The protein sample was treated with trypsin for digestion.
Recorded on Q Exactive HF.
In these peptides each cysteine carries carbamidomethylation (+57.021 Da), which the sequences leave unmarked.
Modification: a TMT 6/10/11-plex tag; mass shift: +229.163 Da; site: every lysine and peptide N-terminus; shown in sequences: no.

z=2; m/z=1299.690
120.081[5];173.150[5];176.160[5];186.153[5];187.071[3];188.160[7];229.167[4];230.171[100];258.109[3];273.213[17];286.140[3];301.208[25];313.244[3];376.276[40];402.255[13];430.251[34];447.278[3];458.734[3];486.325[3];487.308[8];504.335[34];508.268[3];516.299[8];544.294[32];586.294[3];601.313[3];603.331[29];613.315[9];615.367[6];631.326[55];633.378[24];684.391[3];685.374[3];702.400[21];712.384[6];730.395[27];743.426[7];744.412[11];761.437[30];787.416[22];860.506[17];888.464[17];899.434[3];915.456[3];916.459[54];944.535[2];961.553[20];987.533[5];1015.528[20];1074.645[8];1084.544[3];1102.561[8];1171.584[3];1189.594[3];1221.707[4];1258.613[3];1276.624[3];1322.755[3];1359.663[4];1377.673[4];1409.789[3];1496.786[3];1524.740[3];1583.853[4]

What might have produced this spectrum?
AENSVGEVSSSTFLTVQEQK
Posterior probability: 99%

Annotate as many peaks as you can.
376.276 = y1 | 504.335 = y2 | 633.378 = y3 | 761.437 = y4 | 860.506 = y5 | 961.553 = y6 | 1074.645 = y7 | 1221.707 = y8 | 1322.755 = y9 | 1409.789 = y10 | 1583.853 = y12 | 301.208 = b1 | 430.251 = b2 | 544.294 = b3 | 631.326 = b4 | 730.395 = b5 | 787.416 = b6 | 916.459 = b7 | 1015.528 = b8 | 1102.561 = b9 | 1189.594 = b10 | 1276.624 = b11 | 1377.673 = b12 | 1524.740 = b13 | 486.325 = y2-18 | 487.308 = y2-17 | 615.367 = y3-18 | 743.426 = y4-18 | 744.412 = y4-17 | 944.535 = y6-17 | 613.315 = b4-18 | 712.384 = b5-18 | 899.434 = b7-17 | 1084.544 = b9-18 | 1171.584 = b10-18 | 1258.613 = b11-18 | 1359.663 = b12-18 | 273.213 = a1 | 402.255 = a2 | 516.299 = a3 | 603.331 = a4 | 702.400 = a5 | 888.464 = a7 | 987.533 = a8 | 187.071 = internal GE | 258.109 = internal QE | 286.140 = internal VGE | 120.081 = imm(F) | 230.171 = cleaved tag

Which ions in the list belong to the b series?
b1, b2, b3, b4, b5, b6, b7, b8, b9, b10, b11, b12 and b13.